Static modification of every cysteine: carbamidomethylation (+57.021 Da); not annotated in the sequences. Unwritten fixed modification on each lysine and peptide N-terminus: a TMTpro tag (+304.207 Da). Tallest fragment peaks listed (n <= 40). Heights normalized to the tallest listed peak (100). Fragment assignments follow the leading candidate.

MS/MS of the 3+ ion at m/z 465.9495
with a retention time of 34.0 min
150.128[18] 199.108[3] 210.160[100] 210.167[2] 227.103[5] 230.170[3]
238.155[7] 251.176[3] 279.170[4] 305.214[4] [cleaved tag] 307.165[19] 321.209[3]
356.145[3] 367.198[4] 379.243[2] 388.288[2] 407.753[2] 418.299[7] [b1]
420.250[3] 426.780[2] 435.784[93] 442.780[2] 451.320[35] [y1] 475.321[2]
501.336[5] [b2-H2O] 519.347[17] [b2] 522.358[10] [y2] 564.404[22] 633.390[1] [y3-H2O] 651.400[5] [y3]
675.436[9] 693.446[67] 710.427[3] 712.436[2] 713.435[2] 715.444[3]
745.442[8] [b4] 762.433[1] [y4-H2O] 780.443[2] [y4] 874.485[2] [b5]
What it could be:
1) ITPEEAK: very high, 99%
Mods: only the fixed ones
Formula: C50[13C]14H108N10[15N]4O19
Theoretical neutral mass: 1394.8266 Da
Precursor mass error: +0.0 ppm
Backbone bonds with an ion: 6 of 6
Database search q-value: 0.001
Neutral mass: 1394.827 Da
Order taken from the database: none

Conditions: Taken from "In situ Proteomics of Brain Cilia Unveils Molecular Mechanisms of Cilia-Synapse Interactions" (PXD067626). The material is from Mus musculus. Experimental condition: extract: streptavidin-enriched biotinylated proteins; fraction: fraction 4. Protease: trypsin. The peptide ions were fragmented by HCD.